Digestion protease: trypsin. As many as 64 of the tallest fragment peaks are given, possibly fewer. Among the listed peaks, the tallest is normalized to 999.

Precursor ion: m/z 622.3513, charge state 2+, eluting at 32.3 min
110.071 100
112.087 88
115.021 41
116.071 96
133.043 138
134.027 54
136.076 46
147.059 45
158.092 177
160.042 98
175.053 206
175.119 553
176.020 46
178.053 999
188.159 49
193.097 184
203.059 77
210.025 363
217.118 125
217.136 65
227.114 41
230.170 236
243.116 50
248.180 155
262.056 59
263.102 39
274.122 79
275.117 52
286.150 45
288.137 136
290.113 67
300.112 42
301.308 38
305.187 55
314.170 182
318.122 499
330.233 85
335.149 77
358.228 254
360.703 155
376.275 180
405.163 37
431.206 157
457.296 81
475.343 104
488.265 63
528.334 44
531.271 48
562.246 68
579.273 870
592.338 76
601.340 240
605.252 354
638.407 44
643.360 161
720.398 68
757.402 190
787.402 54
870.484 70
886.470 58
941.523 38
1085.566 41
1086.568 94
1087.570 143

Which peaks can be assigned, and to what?
175.119: y1 +R | 601.340: y5 | 787.402: y7 +AD | 886.470: y8 +V | 358.228: b1 +(+229.16)-Q | 457.296: b2 +V | 528.334: b3 +A | 643.360: b4 +D | 757.402: b5 +N | 870.484: b6 +L | 941.523: b7 +A | 158.092: y1-NH3 | 286.150: y2-NH3 | 330.233: a1 | 112.087: imm R-NH3 | 230.170: intact tag

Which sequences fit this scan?
1. (+229.16)-QVADNLAQR | very high

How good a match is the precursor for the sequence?
m/z calculated: 622.3514. Resulting error: -0.2 ppm.

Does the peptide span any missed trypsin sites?
There are none.